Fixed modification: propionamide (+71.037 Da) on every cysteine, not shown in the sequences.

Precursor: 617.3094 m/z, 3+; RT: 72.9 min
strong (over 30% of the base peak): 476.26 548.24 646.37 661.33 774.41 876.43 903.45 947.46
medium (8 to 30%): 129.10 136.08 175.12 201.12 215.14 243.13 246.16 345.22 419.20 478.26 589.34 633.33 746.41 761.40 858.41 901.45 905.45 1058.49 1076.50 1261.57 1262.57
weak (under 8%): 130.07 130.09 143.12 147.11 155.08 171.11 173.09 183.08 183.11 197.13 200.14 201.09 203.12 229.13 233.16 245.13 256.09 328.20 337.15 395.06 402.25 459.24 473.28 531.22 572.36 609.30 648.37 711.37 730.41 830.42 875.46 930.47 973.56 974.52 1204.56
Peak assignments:
y1	175.12
y2	246.16
y3	345.22
y4	476.26
y5	589.34
y6	646.37
y7	761.40
y8	876.43
y9	947.46
y10	1076.50
b3	419.20
b4	548.24
b5	661.33
b6	774.41
b7	903.45
b10	1204.56
b11	1261.57
y2-NH3	229.13
y3-NH3	328.20
y4-NH3	459.24
y8-H2O	858.41
y10-H2O	1058.49
b4-NH3	531.22
a5	633.33
a6	746.41
a7	875.46
int. GI-CO	143.12
int. GI	171.11
int. EA-CO	173.09
int. EA-H2O	183.08
int. EA	201.09
int. EI-CO	215.14
int. EI	243.13
int. IM	245.13
b11 13C	1262.57
Sequence: RFDEILEAS(fo)DGIMVAR
Certainty: fairly confident
Modifications: formylation on S9
Elemental formula: C79H128N22O27S
Calculated mass: 1848.9040 Da
Intensity explained: 83%
Backbone bonds with an ion: 13 of 15
Protein match: Pyruvate kinase PKM (PKM, P14618)

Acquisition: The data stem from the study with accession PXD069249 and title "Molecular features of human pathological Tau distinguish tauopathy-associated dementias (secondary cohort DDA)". This one is from Homo sapiens. The enzyme used for digestion was trypsin. Fragment spectra were generated by HCD and measured on Q Exactive HF.